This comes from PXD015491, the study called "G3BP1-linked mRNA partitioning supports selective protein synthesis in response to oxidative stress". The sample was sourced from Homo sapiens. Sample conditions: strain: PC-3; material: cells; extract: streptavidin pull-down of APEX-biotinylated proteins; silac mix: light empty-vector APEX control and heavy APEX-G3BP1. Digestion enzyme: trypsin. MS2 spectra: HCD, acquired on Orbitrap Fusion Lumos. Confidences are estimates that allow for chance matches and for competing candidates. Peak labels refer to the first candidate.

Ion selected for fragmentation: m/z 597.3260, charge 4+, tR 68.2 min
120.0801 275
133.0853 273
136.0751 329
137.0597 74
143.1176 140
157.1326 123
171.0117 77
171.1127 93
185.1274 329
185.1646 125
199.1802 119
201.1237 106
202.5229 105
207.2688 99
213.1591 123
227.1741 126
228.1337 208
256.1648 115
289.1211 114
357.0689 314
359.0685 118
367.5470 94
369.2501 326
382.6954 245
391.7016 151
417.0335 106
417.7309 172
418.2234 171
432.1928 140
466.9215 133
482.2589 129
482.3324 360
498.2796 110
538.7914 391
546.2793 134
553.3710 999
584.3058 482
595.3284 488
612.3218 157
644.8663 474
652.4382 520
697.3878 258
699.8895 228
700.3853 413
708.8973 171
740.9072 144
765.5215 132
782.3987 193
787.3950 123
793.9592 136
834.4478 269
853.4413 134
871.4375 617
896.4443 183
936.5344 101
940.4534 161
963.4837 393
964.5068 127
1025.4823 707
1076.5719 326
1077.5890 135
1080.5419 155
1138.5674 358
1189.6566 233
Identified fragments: {"y_1": 185.1274, "y_5": 584.3058, "y_6": 697.3878, "y_7": 834.4478, "y_7^2": 417.7309, "y_8": 963.4837, "y_9": 1076.5719, "y_9^2": 538.7914, "y_10": 1189.6566, "y_10^2": 595.3284, "y_11^2": 644.8663, "y_12^2": 708.8973, "y_14^2": 793.9592, "b_4": 498.2796, "b_5": 612.3218, "b_8": 871.4375, "y_12-H2O^2": 699.8895, "y_12-NH3^2": 700.3853, "b_7-H2O": 782.3987, "b_7-H2O^2": 391.7016, "b_8-H2O": 853.4413, "b_10-H2O": 1080.5419, "internal AV-CO": 143.1176, "internal AV": 171.1127, "internal VL-CO": 185.1646, "internal LI-CO": 199.1802, "internal VL": 213.1591, "internal LI": 227.1741, "internal VQ": 228.1337, "imm(F)": 120.0801}
Proposed peptide: K[Label:13C(6)15N(2)]FDVNTSAVQVLIEHIGNLDR[Label:13C(6)15N(4)]
Reliability: confident
PTMs: a heavy SILAC label on K1 and a heavy SILAC label on R21
Chemical formula: C92[13C]12H170N24[15N]6O33
Backbone bonds with an ion: 13 of 20
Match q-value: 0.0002
Source protein: Clathrin heavy chain 1 (CLTC, Q00610)
Species: Homo sapiens
Observed mass: 2385.275 Da
Order not fixed by the main ion series: K1-V4, T6-S7, G17-D20